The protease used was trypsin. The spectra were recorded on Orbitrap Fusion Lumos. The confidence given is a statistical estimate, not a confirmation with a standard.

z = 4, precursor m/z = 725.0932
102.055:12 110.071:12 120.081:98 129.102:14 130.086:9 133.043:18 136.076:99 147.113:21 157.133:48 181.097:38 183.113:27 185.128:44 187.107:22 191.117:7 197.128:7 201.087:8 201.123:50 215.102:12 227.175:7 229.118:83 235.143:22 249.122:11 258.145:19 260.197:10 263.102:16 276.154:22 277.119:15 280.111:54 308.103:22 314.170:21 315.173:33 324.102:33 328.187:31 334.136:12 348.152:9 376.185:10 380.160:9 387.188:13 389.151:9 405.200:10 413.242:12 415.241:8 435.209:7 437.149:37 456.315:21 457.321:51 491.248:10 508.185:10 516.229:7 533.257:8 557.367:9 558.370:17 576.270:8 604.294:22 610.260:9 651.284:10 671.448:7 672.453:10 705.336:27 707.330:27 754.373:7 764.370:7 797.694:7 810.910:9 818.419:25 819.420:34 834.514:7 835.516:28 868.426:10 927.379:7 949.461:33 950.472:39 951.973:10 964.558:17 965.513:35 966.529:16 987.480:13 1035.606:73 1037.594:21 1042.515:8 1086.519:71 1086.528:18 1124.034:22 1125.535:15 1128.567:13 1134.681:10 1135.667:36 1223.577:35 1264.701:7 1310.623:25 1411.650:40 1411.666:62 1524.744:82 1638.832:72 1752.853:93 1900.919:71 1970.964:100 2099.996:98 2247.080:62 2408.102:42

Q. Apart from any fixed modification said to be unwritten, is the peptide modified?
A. Yes. Present: carbamidomethylation on C5.

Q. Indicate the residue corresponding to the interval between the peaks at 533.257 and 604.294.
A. The spacing comes out at 71.037. That corresponds to alanine (A), residue mass 71.037.

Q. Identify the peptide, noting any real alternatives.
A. LDVYC[Carbamidomethyl]FEAFDLLTSHHMLTAQEEK
ID confidence: confident

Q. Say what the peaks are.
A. 1970.964 = y17, 136.076 = Y immonium, 120.081 = F immonium, 2099.996 = y18, 1752.853 = y15, 229.118 = b2, 1524.744 = y13, 2247.080 = y19, 1411.666 = y12, 280.111 = C[Carbamidomethyl]F-CO internal, 201.123 = a2, 950.472 = y16++, 437.149 = C[Carbamidomethyl]FE internal, 1223.577 = y10, 819.420 = y14++, 949.461 = y8, 324.102 = YC[Carbamidomethyl] internal, 328.187 = b3, 705.336 = y6, 1310.623 = y11, 818.419 = y7, 308.103 = C[Carbamidomethyl]F internal, 276.154 = y2, 604.294 = y5, 187.107 = DV-CO internal, 1124.034 = y19++, 147.113 = y1, 258.145 = y2-H2O, 1086.528 = y9, 133.043 = C(cam) immonium, 263.102 = FD internal, 277.119 = FE internal, 129.102 = y1-H2O, 387.188 = y3-H2O, 334.136 = AFD internal, 110.071 = H immonium, 102.055 = E immonium, 215.102 = DV internal, 249.122 = FE-CO internal, 651.284 = b5, 405.200 = y3, 376.185 = FDL internal, 868.426 = y15-NH3++, 491.248 = b4, 508.185 = C[Carbamidomethyl]FEA internal, 130.086 = y1-NH3, 348.152 = FEA internal, 810.910 = y14-NH3++, 533.257 = y4, 201.087 = EA internal, 754.373 = y13-NH3++, 227.175 = LL internal, 927.379 = b7, 516.229 = y4-NH3

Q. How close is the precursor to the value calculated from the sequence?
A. The m/z should be 725.0926 in theory, so the error is +0.9 ppm.

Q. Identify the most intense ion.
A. The ion y17 accounts for m/z 1970.964: the last 17 residues (AFDLLTSHHMLTAQEEK), charge 1+.

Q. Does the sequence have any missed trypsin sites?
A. The peptide contains none.

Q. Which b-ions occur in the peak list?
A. b2, b3, b4, b5 and b7.